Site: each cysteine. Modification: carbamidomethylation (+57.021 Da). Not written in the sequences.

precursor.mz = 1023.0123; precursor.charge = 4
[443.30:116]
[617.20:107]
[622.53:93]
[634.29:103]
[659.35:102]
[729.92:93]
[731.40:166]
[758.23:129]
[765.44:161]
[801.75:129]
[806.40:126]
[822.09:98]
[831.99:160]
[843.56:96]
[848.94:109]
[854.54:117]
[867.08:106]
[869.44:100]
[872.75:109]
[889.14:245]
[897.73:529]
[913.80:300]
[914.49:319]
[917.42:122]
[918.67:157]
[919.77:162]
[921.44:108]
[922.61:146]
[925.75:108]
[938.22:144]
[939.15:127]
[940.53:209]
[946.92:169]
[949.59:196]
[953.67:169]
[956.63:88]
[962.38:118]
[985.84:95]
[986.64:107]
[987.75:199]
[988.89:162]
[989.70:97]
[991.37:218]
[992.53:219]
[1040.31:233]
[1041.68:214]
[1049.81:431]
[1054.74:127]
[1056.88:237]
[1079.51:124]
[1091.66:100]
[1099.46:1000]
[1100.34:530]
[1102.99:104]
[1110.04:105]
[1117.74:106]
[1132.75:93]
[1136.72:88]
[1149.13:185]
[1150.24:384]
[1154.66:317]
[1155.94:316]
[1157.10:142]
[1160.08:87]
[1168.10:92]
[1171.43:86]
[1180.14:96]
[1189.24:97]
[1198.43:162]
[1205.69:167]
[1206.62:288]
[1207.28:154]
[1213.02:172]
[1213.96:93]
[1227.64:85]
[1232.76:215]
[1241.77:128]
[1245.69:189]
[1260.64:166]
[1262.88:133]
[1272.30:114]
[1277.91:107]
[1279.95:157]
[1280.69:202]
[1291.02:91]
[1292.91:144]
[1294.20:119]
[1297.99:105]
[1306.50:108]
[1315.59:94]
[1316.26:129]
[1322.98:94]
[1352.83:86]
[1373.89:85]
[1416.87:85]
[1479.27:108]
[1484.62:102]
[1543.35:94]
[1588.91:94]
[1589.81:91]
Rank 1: TIVM(ox)GVNHTEYQASMDVVSNASCTTNCLAPLVHVLLK (prob. 0.50) or TIVMGVNHTEYQASM(ox)DVVSNASCTTNCLAPLVHVLLK (prob. 0.40)
The peaks do not settle the modification site.
Neutral mass: 4088.020 Da
Fragment annotation under the best match: {"y20++": 1099.46, "b16++": 897.73, "y19++": 1049.81, "b17++": 946.92, "b7+": 731.40, "y8+": 918.67, "y11+ or y23-H2O++": 1262.88, "b6+": 617.20, "b21++": 1132.75}

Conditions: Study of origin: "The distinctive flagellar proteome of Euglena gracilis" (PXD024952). Taxon: Euglena gracilis. Conditions of this sample: strain: Z1; medium: Hutner's medium; material: flagellar fraction. The digesting enzyme was trypsin. Mass spectrometer LTQ Orbitrap Velos, fragmentation CID. Expect fragment mass errors of up to 0.5 m/z.